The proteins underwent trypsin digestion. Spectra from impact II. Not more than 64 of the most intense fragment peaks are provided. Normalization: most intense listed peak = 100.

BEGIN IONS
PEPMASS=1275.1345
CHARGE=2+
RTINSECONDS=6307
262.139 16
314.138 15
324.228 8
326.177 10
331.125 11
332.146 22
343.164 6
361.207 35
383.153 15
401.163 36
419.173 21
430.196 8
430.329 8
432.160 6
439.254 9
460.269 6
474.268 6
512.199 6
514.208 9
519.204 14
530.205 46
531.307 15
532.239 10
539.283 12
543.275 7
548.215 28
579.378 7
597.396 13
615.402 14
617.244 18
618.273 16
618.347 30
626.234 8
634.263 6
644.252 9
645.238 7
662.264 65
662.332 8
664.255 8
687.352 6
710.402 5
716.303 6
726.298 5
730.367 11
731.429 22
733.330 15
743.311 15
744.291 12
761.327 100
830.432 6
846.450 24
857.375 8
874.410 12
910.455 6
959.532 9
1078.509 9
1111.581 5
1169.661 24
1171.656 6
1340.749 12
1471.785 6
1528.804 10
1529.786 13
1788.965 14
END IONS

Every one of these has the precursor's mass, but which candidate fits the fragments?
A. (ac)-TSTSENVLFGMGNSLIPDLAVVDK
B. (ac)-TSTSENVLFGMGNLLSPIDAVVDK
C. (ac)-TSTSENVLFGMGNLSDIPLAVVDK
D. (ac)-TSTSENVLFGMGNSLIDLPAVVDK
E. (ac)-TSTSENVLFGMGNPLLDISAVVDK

Select E ((ac)-TSTSENVLFGMGNPLLDISAVVDK). Matched b and y ions: 16 for A, 16 for B, 16 for C, 16 for D and 20 for E.

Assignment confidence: 99%
Peak labels: 262.139 [y2], 314.138 [b3-H2O], 324.228 [int(PLL)], 331.125 [int(SEN)], 332.146 [b3], 361.207 [y3], 401.163 [b4-H2O], 419.173 [b4], 439.254 [int(PLLD)], 460.269 [y4], 474.268 [int(NVLF)], 530.205 [b5-H2O], 531.307 [y5], 548.215 [b5], 618.347 [y6], 634.263 [a6], 644.252 [b6-H2O], 645.238 [b6-NH3], 662.264 [b6], 731.429 [y7], 733.330 [a7], 743.311 [b7-H2O], 744.291 [b7-NH3], 761.327 [b7], 846.450 [y8], 857.375 [b8-NH3], 874.410 [b8], 959.532 [y9], 1078.509 [b10], 1169.661 [y11], 1340.749 [y13], 1471.785 [y14], 1528.804 [y15], 1788.965 [y17]